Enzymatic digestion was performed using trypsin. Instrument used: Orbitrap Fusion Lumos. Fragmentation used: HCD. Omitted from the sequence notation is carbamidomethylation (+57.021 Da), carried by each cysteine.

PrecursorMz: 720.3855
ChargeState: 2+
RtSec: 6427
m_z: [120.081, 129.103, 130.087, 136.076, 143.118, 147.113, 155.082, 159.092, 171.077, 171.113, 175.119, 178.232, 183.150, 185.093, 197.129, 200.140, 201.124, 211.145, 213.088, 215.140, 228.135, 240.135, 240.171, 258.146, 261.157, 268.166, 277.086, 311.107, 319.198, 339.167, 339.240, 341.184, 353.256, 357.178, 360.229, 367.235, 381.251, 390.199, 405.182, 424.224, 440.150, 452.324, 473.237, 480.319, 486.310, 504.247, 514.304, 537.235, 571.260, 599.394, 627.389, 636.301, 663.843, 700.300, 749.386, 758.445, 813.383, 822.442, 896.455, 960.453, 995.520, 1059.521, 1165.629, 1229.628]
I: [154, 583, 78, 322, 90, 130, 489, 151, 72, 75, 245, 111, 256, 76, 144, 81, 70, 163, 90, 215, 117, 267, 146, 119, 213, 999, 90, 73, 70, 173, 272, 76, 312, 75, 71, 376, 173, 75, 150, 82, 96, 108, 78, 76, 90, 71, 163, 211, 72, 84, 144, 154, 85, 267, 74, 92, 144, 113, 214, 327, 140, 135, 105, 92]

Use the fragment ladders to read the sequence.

The precursor appears at m/z 720.3855 with charge 2+; its neutral mass is 1438.756 Da.

For the y series, read from the C-terminus and start from water plus a proton (19.018):
y2 261.157: +242.139 = a gap that may be E + L/I, or K + N (this step gives no order)
y3 390.199: +129.042 = E
y4 537.235: +147.036 = M(+15.99)
y5 700.300: +163.065 = Y
y6 813.383: +113.083 = L/I
y7 960.453: +147.070 = F
y8 1059.521: +99.068 = V
y10 1229.628: +170.107 = a gap that may be A + V, or G + L/I (this step gives no order)
Last y ion to MH+: 210.14 = a gap that may be L/I + P (this step gives no order)

b ladder, read from the N-terminal end, beginning with a proton (1.007):
b2 211.145: +210.138 = a gap that may be L/I + P (this step gives no order)
b3 268.166: +57.021 = G
b4 381.251: +113.085 = L/I
b5 480.319: +99.068 = V
b6 627.389: +147.070 = F

The steps fix <210.138>GLVFLYM(ox)E<242.139>, where a mass stands for residues that they leave open. Leu and Ile weigh the same, so both are written L.

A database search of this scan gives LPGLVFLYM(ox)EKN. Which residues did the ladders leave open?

210.138 = LP (calculated 210.137)
242.139 = KN (calculated 242.138)
The whole peptide comes to 1438.753 Da, against 1438.756 measured.

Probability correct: 99%
Annotation:
immonium F	120.081
immonium Y	136.076
a2	183.150
b2	211.145
a3	240.171
y2	261.157
b3	268.166
a4	353.256
int(LVF)	360.229
int(PGLV)	367.235
b4	381.251
y3	390.199
int(M(ox)EK)	405.182
int(FLY)	424.224
int(YM(ox)E)	440.150
a5	452.324
y4-CH4SO	473.237
b5	480.319
int(PGLVF)	514.304
y4	537.235
int(FLYM(ox))	571.260
a6	599.394
b6	627.389
y5-CH4SO	636.301
y11^2	663.843
y5	700.300
y6-CH4SO	749.386
y6	813.383
y7-CH4SO	896.455
y7	960.453
y8-CH4SO	995.520
y8	1059.521
y10-CH4SO	1165.629
y10	1229.628